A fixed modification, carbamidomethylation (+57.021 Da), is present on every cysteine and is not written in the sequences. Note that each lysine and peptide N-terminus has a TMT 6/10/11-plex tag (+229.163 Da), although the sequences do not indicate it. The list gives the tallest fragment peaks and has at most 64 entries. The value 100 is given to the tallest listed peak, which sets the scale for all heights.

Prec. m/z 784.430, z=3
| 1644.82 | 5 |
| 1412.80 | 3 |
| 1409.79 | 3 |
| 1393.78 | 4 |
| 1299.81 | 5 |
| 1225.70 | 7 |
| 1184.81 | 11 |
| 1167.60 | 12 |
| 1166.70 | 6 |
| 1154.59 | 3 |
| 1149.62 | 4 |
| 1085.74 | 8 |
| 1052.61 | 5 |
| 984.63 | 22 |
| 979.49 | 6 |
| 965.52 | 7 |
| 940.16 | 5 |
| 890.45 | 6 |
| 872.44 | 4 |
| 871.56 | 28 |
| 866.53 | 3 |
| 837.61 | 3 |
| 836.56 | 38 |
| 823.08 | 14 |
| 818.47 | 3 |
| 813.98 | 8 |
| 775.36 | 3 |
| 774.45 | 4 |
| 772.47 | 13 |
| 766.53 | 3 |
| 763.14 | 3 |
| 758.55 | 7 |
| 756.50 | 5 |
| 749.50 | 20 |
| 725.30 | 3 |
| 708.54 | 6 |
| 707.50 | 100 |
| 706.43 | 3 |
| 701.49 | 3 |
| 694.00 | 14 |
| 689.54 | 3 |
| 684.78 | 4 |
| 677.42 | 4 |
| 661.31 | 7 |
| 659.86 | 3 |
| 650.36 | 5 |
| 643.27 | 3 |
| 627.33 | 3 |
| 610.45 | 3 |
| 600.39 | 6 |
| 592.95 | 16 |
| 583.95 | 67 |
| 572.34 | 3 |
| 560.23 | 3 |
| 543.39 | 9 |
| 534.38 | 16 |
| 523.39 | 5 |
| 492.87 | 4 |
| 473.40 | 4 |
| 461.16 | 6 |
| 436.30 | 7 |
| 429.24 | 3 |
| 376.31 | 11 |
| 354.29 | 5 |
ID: EAGITAVLTVDSEEPSFK
How sure: 99%
Calculated monoisotopic mass: 2350.2674 Da
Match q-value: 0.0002
Protein match: Dual specificity protein phosphatase 12 (DUSP12, Q9UNI6)
Position in protein: 50-67
Neutral mass: 2350.268 Da
Peak assignments:
* 707.50 = y4
* 583.95 = b10-H2O++
* 836.56 = y5
* 871.56 = b7
* 984.63 = b8
* 749.50 = b13-H2O++
* 592.95 = b10++
* 534.38 = b9-H2O++
* 694.00 = b12++
* 823.08 = b14++
* 772.47 = b6
* 1167.60 = y8
* 376.31 = y1
* 1184.81 = b10
* 543.39 = b9++
* 1085.74 = b9
* 813.98 = b14-H2O++
* 758.55 = b13++
* 965.52 = y6
* 708.54 = y4 M+1
* 1166.70 = b10-H2O
* 979.49 = b17-H2O++
* 600.39 = b4
* 523.39 = y2
* 1052.61 = y7
* 1299.81 = b11
* 650.36 = b11++
* 1644.82 = b14
* 354.29 = y4++
* 872.44 = b7 M+1
* 1149.62 = y8-H2O
* 689.54 = y4-H2O
* 610.45 = y3
* 701.49 = b5
* 818.47 = y5-H2O
* 837.61 = y5 M+1

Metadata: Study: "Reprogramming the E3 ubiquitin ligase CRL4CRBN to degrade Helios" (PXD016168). Material from Homo sapiens was analysed. Experimental condition: run type: fraction series; strain: Jurkat; material: cells; health: T-cell acute lymphoblastic leukemia cell line; time: 4 hours; tmt channels: vehicle (DMSO) x3, ALV1 1 µM, ALV2 1 µM; fraction: 23. The protease used was trypsin. MS/MS on Orbitrap Fusion Lumos, fragmentation by CID. Fragment m/z values are accurate only to about 0.5.